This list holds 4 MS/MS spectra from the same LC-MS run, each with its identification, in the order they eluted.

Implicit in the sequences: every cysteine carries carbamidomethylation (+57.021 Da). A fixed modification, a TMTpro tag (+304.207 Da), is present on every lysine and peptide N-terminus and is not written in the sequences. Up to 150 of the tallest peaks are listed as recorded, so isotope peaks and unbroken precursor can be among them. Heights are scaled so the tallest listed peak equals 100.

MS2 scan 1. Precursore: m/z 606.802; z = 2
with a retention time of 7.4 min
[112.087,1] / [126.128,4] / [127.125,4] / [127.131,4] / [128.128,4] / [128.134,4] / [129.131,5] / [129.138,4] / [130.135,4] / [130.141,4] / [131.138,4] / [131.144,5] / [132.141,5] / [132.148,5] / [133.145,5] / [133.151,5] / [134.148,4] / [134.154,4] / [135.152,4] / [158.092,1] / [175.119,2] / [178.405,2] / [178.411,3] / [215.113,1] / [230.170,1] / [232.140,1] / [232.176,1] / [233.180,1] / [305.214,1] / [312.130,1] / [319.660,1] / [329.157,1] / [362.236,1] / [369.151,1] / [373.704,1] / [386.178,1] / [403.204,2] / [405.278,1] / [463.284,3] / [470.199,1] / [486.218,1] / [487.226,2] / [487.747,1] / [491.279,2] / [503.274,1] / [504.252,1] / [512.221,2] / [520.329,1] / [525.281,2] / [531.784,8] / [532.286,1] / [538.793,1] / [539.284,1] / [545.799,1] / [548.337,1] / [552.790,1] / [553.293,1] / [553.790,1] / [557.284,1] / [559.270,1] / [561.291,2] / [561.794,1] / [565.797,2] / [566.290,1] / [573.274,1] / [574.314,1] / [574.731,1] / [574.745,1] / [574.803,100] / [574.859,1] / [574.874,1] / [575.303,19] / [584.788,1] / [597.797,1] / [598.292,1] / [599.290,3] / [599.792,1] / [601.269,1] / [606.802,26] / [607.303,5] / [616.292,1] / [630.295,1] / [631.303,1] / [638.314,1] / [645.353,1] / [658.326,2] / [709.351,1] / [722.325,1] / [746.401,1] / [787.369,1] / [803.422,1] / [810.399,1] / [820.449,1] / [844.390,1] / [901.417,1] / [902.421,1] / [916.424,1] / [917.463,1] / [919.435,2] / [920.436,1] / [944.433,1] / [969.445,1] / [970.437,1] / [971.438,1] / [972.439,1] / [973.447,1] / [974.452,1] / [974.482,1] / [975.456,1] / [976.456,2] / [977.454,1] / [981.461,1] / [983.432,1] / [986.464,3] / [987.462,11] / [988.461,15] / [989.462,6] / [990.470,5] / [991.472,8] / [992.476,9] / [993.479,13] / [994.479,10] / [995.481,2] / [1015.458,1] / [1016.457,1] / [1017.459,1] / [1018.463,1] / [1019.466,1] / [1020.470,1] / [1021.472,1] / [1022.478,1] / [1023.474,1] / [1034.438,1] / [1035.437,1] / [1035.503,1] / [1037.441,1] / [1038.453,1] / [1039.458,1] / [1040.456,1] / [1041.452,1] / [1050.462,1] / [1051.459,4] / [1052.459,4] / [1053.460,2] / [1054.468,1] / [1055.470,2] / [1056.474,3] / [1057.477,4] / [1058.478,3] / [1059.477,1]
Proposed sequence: GEM[Oxidation]ATGNGR, very likely
Ion assignments: 112.087: R-NH3 immonium | 126.128: reporter | 127.125: reporter | 127.131: reporter | 128.128: reporter | 128.134: reporter | 129.131: reporter | 129.138: reporter | 130.135: reporter | 130.141: reporter | 131.138: reporter | 131.144: reporter | 132.141: reporter | 132.148: reporter | 133.145: reporter | 133.151: reporter | 134.148: reporter | 134.154: reporter | 135.152: reporter | 158.092: y1-NH3 | 175.119: y1 | 215.113: y2-NH3 | 232.140: y2 | 305.214: tag ion | 329.157: y3-NH3 | 362.236: b1 | 386.178: y4-NH3 | 403.204: y4 | 463.284: a2 | 487.226: y5-NH3 | 491.279: b2 | 504.252: y5 | 557.284: y6-H2O | 574.314: b3-CH4SO | 574.803: prec-CH4SO++ | 575.303: prec-CH4SO++ isotope | 597.797: prec-H2O++ | 606.802: prec++ | 607.303: prec++ isotope | 638.314: b3 | 645.353: b4-CH4SO | 658.326: y7-CH4SO | 709.351: b4 | 722.325: y7 | 746.401: b5-CH4SO | 787.369: y8-CH4SO | 803.422: b6-CH4SO | 810.399: b5 | 917.463: b7-CH4SO | 974.482: b8-CH4SO | 981.461: b7 | 1020.470: b8-H2O | 1021.472: b8-H2O isotope | 1022.478: b8-H2O 2nd isotope | 1023.474: b8-H2O 3rd isotope

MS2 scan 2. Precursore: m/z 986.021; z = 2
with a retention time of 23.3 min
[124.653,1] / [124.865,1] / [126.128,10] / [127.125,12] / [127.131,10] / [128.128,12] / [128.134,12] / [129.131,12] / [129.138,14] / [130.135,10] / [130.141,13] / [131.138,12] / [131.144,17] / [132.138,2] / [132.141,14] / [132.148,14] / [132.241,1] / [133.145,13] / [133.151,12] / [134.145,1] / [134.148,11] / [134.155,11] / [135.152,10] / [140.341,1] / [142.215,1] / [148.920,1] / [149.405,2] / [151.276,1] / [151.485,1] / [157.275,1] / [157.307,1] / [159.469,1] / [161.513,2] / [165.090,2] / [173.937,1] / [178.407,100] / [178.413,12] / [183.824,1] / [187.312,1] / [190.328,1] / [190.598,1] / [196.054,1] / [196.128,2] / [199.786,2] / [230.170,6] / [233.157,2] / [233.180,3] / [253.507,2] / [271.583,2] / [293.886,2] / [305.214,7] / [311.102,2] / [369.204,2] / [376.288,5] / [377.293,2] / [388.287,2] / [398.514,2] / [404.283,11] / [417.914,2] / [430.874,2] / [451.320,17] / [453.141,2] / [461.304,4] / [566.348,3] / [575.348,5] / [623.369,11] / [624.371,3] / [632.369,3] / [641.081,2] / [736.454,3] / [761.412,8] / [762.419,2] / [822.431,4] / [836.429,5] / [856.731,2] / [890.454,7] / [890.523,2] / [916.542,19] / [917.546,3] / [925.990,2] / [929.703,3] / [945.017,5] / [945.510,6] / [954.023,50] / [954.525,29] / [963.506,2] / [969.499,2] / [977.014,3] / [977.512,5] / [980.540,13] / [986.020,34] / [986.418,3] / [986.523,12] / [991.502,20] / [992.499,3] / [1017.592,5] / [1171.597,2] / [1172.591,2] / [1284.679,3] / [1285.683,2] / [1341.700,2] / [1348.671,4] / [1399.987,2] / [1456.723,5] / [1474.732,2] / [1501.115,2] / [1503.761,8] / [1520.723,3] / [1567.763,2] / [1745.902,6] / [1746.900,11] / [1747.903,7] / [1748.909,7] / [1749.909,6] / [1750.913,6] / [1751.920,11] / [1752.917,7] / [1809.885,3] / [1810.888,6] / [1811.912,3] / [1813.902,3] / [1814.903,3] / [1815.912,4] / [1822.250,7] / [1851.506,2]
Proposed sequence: VGNGEETPM[Oxidation]IGDK, near certain
Ion assignments: 126.128: reporter | 127.125: reporter | 127.131: reporter | 128.128: reporter | 128.134: reporter | 129.131: reporter | 129.138: reporter | 130.135: reporter | 130.141: reporter | 131.138: reporter | 131.144: reporter | 132.138: reporter | 132.141: reporter | 132.148: reporter | 133.145: reporter | 133.151: reporter | 134.145: reporter | 134.148: reporter | 134.155: reporter | 135.152: reporter | 305.214: tag ion | 376.288: a1 | 377.293: a1 isotope | 404.283: b1 | 451.320: y1 | 461.304: b2 | 566.348: y2 | 575.348: b3 | 623.369: y3 | 624.371: y3 isotope | 632.369: b4 | 736.454: y4 | 761.412: b5 | 762.419: b5 isotope | 890.454: b6 | 916.542: y6-CH4SO | 917.546: y6-CH4SO isotope | 954.023: prec-CH4SO++ | 954.525: prec-CH4SO++ isotope | 963.506: y6-NH3 | 977.014: prec-H2O++ | 977.512: prec-NH3++ | 980.540: y6 | 986.020: prec++ | 986.523: prec++ isotope | 991.502: b7 | 992.499: b7 isotope | 1017.592: y7-CH4SO | 1171.597: b9-CH4SO | 1172.591: b9-CH4SO isotope | 1284.679: b10-CH4SO | 1285.683: b10-CH4SO isotope | 1341.700: b11-CH4SO | 1348.671: b10 | 1456.723: b12-CH4SO | 1503.761: y12-CH4SO | 1520.723: b12 | 1567.763: y12

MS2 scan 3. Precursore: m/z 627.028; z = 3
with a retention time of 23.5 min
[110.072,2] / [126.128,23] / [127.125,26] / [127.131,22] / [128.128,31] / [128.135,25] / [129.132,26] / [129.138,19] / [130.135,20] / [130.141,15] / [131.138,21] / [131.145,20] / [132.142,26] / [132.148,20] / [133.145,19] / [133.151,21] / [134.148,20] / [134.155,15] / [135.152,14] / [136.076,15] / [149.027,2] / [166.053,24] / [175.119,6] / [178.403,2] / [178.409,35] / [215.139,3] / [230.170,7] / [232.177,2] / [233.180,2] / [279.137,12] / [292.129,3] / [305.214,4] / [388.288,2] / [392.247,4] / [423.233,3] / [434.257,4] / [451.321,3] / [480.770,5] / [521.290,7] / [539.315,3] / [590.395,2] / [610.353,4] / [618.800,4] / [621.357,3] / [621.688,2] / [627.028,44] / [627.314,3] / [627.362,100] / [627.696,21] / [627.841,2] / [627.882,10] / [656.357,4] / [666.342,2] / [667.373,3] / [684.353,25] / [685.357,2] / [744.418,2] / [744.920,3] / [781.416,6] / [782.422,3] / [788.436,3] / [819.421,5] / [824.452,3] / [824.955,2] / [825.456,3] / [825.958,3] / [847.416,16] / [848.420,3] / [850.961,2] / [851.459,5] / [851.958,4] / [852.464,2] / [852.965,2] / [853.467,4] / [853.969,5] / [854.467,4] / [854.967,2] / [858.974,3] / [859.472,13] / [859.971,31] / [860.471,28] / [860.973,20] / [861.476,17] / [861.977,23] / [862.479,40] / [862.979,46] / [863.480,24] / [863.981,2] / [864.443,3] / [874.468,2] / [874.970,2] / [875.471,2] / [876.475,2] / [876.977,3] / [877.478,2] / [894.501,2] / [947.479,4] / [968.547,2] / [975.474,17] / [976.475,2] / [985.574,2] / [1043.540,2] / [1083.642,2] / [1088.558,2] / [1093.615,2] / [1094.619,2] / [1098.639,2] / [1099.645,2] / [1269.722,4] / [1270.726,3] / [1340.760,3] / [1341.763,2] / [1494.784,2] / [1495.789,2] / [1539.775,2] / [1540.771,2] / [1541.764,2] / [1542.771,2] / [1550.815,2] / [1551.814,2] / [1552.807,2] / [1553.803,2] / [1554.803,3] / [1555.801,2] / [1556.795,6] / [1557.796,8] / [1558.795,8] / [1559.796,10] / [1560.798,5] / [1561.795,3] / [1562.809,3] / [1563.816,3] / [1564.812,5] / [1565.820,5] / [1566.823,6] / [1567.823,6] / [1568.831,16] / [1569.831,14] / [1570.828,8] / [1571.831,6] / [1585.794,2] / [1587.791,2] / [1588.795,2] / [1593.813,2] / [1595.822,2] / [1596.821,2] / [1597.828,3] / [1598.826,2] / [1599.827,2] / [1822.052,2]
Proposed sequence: SFAGNLNTYKR, very likely
Ion assignments: 126.128: reporter | 127.125: reporter | 127.131: reporter | 128.128: reporter | 128.135: reporter | 129.132: reporter | 129.138: reporter | 130.135: reporter | 130.141: reporter | 131.138: reporter | 131.145: reporter | 132.142: reporter | 132.148: reporter | 133.145: reporter | 133.151: reporter | 134.148: reporter | 134.155: reporter | 135.152: reporter | 136.076: Y immonium | 175.119: y1 | 305.214: tag ion | 392.247: b1 | 539.315: b2 | 590.395: y2-NH3 | 610.353: b3 | 621.357: prec-NH3+++ | 621.688: prec-NH3+++ isotope | 627.028: prec+++ | 667.373: b4 | 744.418: y10++ | 744.920: y10++ isotope | 781.416: b5 | 782.422: b5 isotope | 894.501: b6 | 968.547: y5-NH3 | 985.574: y5 | 1269.722: y8 | 1270.726: y8 isotope | 1340.760: y9 | 1341.763: y9 isotope

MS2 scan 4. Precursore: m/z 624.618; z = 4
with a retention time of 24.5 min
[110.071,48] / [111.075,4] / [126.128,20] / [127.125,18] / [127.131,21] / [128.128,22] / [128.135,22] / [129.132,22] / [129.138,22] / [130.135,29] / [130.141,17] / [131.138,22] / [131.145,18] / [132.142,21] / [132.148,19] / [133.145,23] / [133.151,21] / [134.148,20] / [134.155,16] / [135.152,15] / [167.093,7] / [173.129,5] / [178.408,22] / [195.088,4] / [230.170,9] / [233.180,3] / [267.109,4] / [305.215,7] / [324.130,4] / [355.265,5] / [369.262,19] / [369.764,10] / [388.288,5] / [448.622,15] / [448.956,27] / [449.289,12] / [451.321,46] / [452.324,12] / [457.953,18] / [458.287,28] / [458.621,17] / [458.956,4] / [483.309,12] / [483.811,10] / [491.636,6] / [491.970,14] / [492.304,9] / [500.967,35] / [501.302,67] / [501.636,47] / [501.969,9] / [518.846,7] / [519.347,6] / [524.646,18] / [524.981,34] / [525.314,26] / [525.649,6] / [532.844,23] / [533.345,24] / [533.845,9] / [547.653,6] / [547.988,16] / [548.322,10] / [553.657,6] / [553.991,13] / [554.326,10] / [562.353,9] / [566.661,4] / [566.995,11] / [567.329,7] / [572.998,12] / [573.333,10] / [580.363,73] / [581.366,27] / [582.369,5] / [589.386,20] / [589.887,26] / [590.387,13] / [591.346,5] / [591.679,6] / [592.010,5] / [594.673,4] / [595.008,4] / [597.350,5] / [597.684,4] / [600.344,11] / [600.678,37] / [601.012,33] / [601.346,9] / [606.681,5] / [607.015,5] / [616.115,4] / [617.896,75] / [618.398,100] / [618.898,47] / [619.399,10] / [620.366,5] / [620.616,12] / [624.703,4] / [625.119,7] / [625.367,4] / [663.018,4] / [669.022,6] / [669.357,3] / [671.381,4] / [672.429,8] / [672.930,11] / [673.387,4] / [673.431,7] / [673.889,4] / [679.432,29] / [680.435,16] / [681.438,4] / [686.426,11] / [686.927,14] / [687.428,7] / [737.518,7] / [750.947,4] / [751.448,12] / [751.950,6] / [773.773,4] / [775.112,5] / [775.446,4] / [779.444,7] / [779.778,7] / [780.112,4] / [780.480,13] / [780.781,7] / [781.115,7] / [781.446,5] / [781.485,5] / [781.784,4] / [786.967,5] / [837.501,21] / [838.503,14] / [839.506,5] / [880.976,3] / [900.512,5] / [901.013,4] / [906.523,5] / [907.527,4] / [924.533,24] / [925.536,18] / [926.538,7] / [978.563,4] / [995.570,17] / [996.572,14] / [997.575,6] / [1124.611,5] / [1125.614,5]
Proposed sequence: KPMVLGHEASGTVEK, near certain
Ion assignments: 110.071: H immonium | 111.075: H immonium isotope | 126.128: reporter | 127.125: reporter | 127.131: reporter | 128.128: reporter | 128.135: reporter | 129.132: reporter | 129.138: reporter | 130.135: reporter | 130.141: reporter | 131.138: reporter | 131.145: reporter | 132.142: reporter | 132.148: reporter | 133.145: reporter | 133.151: reporter | 134.148: reporter | 134.155: reporter | 135.152: reporter | 167.093: internal GH-CO | 195.088: internal GH | 267.109: internal HE | 305.215: tag ion | 324.130: internal GHE | 369.262: b1++ | 369.764: b1++ isotope | 451.321: y1 | 452.324: y1 isotope | 457.953: b7+++ | 458.287: b7+++ isotope | 458.621: b7+++ 2nd isotope | 458.956: b7+++ 3rd isotope | 483.309: b3++ | 483.811: b3++ isotope | 500.967: b8+++ | 524.646: b9+++ | 524.981: b9+++ isotope | 525.314: b9+++ 2nd isotope | 525.649: b9+++ 3rd isotope | 532.844: b4++ | 533.345: b4++ isotope | 533.845: b4++ 2nd isotope | 553.657: b10+++ | 562.353: y2-H2O | 580.363: y2 | 581.366: y2 isotope | 582.369: y2 2nd isotope | 589.386: b5++ | 589.887: b5++ isotope | 590.387: b5++ 2nd isotope | 617.896: b6++ | 618.398: b6++ isotope | 618.898: b6++ 2nd isotope | 619.399: b6++ 3rd isotope | 620.366: prec-NH3++++ | 620.616: prec-NH3++++ isotope | 679.432: y3 | 680.435: y3 isotope | 681.438: y3 2nd isotope | 686.426: b7++ | 686.927: b7++ isotope | 687.428: b7++ 2nd isotope | 737.518: b1 | 750.947: b8++ | 780.480: y4 | 837.501: y5 | 838.503: y5 isotope | 839.506: y5 2nd isotope | 906.523: y6-H2O | 907.527: y6-H2O isotope | 924.533: y6 | 925.536: y6 isotope | 926.538: y6 2nd isotope | 995.570: y7 | 996.572: y7 isotope | 997.575: y7 2nd isotope | 1124.611: y8 | 1125.614: y8 isotope

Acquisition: The specimen is from Homo sapiens. Sample details: strain: HCT116; material: cell lysate; extract: soluble fraction after 48-58 °C heat gradient; multiplexed treatments: water control, O-acetyl-ADP-ribose, ADP-ribose, nicotinamide, NAD, AMP (1 mM each). The digesting enzyme was trypsin. Mass spectrometer Orbitrap Fusion Lumos, fragmentation HCD.